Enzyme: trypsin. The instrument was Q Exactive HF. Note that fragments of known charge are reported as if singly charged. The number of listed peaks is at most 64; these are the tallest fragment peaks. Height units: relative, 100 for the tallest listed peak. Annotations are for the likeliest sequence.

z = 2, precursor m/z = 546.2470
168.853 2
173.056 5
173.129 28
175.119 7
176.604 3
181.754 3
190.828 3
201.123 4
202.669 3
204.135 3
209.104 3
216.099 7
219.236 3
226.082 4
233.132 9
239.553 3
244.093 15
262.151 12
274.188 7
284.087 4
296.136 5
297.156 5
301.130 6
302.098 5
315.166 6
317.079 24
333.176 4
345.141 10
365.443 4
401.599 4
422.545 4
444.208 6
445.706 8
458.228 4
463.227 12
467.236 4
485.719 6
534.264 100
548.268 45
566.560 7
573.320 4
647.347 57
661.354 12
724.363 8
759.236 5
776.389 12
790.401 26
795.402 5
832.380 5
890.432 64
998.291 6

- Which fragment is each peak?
  204.135 is y2 +GK; 333.176 is y3 +E; 548.268 is y5 +TN; 661.354 is y6 +I; 790.401 is y7 +E; 173.056 is b2 +DG; 302.098 is b3 +E; 315.166 is y3-H2O; 284.087 is b3-H2O

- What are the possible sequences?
  DGEEITNEGK
Confidence: 0.99
Next best: none close